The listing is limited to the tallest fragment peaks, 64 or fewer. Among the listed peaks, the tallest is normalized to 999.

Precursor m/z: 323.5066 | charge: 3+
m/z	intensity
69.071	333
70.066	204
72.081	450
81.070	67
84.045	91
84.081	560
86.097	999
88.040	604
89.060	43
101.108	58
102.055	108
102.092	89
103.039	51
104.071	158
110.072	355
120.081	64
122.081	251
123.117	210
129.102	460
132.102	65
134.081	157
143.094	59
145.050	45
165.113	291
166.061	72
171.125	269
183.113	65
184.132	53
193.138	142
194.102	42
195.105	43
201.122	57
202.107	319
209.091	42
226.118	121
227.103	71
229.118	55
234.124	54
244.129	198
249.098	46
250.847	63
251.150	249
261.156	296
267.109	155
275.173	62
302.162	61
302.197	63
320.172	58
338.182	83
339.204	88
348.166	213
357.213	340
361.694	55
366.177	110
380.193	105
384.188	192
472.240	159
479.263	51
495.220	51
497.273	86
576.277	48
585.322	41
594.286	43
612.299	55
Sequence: KDIDIHEV
How sure: 99%
Modifications: none
Precursor mass error: +0.5 ppm
Share of listed intensity explained: 50%
Bonds covered: 5 of 7
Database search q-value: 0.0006
Protein match: Heterogeneous nuclear ribonucleoprotein U (HNRNPU, Q00839)
Position in protein: 352-359
Residues whose order the peaks leave open: K1-D2, E7-V8
What each peak is: 72.081 Imm-V, 84.045 Imm-E-H2O, 84.081 Imm-K-NH3, 86.097 Imm-L/I, 88.040 Imm-D, 101.108 a(1), 102.055 Imm-E, 110.072 Imm-H, 226.118 b(2)-H2O, 227.103 b(2)-NH3, 229.118 y(2)-H2O, 244.129 b(2), 339.204 b(3)-H2O, 357.213 b(3), 361.694 b(6)^2+, 366.177 y(3)-H2O, 380.193 internal IHE, 384.188 y(3), 472.240 b(4), 479.263 y(4)-H2O, 495.220 internal DIHE, 497.273 y(4), 585.322 b(5), 594.286 y(5)-H2O, 612.299 y(5)

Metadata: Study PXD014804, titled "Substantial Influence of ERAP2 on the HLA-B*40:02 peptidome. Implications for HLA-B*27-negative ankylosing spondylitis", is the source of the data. The sample derives from Homo sapiens. Recorded for this sample: strain: HMy2.C1R transfected with HLA-B*40:02; material: B lymphoblastoid cells; extract: HLA class I-bound peptides (W6/32 immunoaffinity, acid elution). Note that the peptides were measured with no protease digestion. Note that the data were acquired on Q Exactive with HCD fragmentation.